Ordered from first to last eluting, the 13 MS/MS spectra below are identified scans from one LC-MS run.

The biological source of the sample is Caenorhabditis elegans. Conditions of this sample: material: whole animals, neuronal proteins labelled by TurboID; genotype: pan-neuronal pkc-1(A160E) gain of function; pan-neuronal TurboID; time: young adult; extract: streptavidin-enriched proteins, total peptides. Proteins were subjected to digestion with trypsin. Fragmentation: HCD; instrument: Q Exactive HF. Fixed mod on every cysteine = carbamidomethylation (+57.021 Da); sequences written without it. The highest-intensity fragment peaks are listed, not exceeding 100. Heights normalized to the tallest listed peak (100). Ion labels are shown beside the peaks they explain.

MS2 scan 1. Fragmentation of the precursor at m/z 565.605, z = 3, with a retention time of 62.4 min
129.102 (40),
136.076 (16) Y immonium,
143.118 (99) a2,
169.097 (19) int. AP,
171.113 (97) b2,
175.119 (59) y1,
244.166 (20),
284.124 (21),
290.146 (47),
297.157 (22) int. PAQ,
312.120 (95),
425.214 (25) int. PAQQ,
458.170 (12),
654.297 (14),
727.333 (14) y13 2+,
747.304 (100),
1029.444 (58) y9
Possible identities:
* GIAPAQQPYDNNGGHR [strong]
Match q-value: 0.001 | Residues whose order the peaks leave open: G1-I2, P4-Q7, P8-H15

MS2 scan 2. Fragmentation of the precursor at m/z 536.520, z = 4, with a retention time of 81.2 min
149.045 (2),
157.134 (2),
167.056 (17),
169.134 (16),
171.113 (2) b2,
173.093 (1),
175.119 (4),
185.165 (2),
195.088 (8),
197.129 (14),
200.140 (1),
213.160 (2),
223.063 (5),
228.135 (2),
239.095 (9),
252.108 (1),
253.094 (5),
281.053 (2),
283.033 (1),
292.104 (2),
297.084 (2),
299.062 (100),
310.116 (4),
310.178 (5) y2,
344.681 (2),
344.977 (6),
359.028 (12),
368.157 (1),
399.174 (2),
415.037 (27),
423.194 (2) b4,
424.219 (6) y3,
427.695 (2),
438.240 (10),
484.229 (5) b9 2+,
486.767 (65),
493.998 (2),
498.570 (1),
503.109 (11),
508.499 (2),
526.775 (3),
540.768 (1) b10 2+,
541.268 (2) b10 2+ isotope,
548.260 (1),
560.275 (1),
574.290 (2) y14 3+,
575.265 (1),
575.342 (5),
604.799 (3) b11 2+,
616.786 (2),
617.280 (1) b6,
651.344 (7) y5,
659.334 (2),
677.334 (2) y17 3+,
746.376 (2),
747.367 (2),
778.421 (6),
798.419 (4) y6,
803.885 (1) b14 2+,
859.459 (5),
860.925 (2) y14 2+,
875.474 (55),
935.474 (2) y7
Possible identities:
* IGHDHGVHNLQHFNINYK [strong]
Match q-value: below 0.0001 | Residues whose order the peaks leave open: H3-D4, H5-G6, V7-N9, Y17-K18

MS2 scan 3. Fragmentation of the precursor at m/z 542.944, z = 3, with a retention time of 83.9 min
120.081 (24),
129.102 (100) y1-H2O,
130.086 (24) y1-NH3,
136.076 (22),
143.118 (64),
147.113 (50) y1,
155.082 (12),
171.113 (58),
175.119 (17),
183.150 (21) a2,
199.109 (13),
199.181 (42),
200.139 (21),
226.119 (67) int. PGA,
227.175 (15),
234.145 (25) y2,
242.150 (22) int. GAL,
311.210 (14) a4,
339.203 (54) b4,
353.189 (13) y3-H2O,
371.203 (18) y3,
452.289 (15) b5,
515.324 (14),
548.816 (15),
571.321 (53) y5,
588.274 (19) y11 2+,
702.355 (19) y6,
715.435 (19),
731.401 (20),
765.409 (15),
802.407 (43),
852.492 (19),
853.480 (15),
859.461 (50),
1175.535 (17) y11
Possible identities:
* LPGALPSSDSMSLHSK [strong]
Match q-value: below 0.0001 | Residues whose order the peaks leave open: L1-A4, P6-S10, S12-L13

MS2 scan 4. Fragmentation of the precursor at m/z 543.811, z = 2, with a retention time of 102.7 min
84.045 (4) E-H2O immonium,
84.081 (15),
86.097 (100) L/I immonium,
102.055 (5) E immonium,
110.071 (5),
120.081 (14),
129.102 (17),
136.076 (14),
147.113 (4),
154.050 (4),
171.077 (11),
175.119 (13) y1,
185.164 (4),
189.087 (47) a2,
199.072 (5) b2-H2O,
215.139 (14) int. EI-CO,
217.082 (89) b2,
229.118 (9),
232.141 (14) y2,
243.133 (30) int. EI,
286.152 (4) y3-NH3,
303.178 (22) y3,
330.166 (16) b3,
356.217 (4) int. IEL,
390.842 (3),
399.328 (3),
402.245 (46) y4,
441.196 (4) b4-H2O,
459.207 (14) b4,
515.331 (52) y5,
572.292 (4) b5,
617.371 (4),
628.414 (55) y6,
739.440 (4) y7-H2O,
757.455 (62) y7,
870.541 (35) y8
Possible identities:
* SEIELLVAGR [very strong]
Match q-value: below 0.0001 | Residues whose order the peaks leave open: S1-E2

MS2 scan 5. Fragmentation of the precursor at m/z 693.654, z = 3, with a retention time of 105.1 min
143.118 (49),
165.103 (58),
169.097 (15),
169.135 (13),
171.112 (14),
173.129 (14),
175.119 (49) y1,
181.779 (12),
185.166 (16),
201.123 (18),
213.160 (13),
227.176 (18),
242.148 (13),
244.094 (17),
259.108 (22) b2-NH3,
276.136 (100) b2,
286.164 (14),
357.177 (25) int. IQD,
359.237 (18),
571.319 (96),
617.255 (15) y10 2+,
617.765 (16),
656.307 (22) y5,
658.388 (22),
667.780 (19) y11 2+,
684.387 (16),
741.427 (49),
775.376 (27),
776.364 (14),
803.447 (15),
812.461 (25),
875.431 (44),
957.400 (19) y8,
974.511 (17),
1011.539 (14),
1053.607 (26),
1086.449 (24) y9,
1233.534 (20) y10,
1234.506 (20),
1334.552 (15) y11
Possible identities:
* FQIQDITFEDADNHETR [strong]
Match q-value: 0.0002 | Residues whose order the peaks leave open: F1-Q2, I3-I6, D10-D12, N13-T16
Apparently also in the isolation window: GLNECGIEHSAVAGIPDLAR (3+), giving b2 171.112, y3 359.237, y5 571.319, y7 741.427, y8 812.461

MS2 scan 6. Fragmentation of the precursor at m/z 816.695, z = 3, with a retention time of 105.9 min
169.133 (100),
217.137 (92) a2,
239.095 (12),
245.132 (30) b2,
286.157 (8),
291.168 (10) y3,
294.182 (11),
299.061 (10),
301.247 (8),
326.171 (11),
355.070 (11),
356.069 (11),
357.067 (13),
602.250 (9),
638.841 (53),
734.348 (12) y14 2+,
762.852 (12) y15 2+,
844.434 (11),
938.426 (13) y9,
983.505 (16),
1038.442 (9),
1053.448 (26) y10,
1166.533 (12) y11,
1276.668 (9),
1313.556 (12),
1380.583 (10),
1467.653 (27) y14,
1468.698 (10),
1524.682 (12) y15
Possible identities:
* LMESDNSFGPGFLDSDDKMASGK [strong]
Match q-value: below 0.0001 | Residues whose order the peaks leave open: L1-M2, E3-F8, P10-F12, S15-A20, S21-K23

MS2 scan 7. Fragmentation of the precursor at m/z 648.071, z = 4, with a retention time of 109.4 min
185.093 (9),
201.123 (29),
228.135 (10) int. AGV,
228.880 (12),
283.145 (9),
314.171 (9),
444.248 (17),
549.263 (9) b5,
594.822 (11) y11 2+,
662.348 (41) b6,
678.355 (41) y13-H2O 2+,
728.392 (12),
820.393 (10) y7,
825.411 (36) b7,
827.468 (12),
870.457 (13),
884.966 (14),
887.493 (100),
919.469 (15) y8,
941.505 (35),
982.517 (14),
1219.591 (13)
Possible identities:
* KDGTFIYFEDNAGVIVNNKGEMK [strong]
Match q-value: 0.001 | Residues whose order the peaks leave open: K1-F5, F8-A12, G13-I15, N17-K23

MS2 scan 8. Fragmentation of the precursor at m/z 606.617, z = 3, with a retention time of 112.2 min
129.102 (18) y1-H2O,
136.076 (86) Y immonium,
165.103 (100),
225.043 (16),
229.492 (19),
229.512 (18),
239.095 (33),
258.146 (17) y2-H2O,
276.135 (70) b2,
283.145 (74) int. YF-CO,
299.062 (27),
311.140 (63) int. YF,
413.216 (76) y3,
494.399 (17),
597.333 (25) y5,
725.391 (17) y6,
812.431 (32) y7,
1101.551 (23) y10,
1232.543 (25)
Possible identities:
* FQYFMGTMSQALHEK [strong]
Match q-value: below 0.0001 | Residues whose order the peaks leave open: F1-Q2, Y3-M5, G6-M8, A11-L12, H13-K15

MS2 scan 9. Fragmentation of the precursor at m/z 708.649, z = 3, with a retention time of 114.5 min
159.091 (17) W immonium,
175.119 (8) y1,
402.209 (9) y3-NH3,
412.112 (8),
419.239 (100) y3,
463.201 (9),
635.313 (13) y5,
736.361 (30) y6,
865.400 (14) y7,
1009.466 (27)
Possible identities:
* TKEFWMYEGSETTDPFR [strong]
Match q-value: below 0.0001 | Residues whose order the peaks leave open: T1-S10, T13-D14, P15-F16

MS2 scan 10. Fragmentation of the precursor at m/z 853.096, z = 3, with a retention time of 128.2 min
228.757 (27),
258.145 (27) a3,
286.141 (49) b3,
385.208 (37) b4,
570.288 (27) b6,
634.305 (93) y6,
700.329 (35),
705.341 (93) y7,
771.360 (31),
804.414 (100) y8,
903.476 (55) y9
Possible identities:
* DGLVNAGNASGISDGAAALVVAGEDSVK [strong]
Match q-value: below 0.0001 | Residues whose order the peaks leave open: D1-L3, N5-A6, G7-L19, G23-K28

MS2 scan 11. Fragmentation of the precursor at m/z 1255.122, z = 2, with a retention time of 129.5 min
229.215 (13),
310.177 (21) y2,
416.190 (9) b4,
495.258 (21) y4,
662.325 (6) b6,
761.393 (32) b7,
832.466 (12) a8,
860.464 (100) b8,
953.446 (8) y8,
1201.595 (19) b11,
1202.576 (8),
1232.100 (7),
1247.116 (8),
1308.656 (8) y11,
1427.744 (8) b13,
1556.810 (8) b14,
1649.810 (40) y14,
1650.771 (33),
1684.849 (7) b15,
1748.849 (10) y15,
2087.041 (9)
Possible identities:
* SRGDFVVVPEDLLEQACVANYK [strong]
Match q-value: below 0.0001 | Residues whose order the peaks leave open: S1-D4, F5-V6, P9-D11, A16-V18, A19-N20, Y21-K22

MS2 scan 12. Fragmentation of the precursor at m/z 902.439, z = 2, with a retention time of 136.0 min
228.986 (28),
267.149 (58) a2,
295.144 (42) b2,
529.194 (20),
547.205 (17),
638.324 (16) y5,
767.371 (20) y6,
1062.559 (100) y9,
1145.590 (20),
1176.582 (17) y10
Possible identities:
* FFFEGNPVVESFTQR [strong]
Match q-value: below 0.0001 | Residues whose order the peaks leave open: F3-G5, P7-V9, S11-R15

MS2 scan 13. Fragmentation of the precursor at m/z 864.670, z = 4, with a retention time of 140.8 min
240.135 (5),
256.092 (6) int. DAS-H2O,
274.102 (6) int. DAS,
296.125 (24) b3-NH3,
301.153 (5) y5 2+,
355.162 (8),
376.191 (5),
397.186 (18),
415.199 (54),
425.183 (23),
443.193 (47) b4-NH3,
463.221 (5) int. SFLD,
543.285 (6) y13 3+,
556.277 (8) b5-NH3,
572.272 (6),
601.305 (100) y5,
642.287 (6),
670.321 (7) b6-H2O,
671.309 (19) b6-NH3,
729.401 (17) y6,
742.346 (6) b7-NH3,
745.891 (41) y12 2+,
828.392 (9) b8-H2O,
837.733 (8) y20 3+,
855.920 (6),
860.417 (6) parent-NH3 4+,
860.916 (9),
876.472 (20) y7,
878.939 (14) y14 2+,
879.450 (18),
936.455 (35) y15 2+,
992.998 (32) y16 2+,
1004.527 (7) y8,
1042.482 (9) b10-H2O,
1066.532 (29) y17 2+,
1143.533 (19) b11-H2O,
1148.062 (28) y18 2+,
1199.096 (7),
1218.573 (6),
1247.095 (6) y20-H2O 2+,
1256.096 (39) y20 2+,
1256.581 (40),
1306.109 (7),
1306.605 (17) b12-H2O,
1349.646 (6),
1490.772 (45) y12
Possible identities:
* QPSFLDASVDTYFIDEHPELFQFKPSQNR [strong]
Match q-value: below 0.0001 | Residues whose order the peaks leave open: Q1-V9, D10-T11, P18-F21, P25-R29